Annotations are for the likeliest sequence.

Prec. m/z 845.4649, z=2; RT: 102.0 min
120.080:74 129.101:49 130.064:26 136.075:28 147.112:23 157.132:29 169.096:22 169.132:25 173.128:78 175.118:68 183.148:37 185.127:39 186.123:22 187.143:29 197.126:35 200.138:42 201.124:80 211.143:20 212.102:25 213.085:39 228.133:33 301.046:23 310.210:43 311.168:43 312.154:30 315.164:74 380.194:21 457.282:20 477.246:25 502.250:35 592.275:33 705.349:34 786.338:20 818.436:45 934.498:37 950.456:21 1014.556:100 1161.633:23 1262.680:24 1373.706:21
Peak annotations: immonium F (120.08), y1-18 (129.10), y1 (147.11), int. PV-28 (169.13), a2 (173.13), y2-18 (186.12), int. PV (197.13), int. LN-28 (200.14), b2 (201.12), int. LN (228.13), int. PVL (310.21), b3 (315.16), int. FPVL (457.28), y4 (477.25), y5 (592.28), y6 (705.35), y7 (818.44), y9 (1014.56), y10 (1161.63), y11 (1262.68)
Candidate: SLNLTFPVLIDSWGK
ID confidence: 99%
Formula: C80H124N18O22; Mass error: +0.9 ppm; Share of listed intensity explained: 59%; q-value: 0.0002; Protein: Thiol-disulfide oxidoreductase ResA (resA, A0A0K2G859); Residues: 131-145; Precursor neutral mass: 1688.915 Da

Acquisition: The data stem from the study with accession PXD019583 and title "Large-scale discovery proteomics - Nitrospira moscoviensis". The sample is from Nitrospira moscoviensis. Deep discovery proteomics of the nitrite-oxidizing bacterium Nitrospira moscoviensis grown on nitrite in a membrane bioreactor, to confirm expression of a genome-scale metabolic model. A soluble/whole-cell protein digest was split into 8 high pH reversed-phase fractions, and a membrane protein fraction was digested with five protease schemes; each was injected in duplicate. Conditions of this sample: run type: fraction series; strain: M-1; genome: NZ_CP011801.1; material: cells; medium: NOB mineral salts medium with nitrite; setting: membrane bioreactor, steady state; extract: soluble protein fraction, high pH reversed-phase fractionated; fraction: high pH fraction 7. The digestion used trypsin. The peptides were measured on Q Exactive.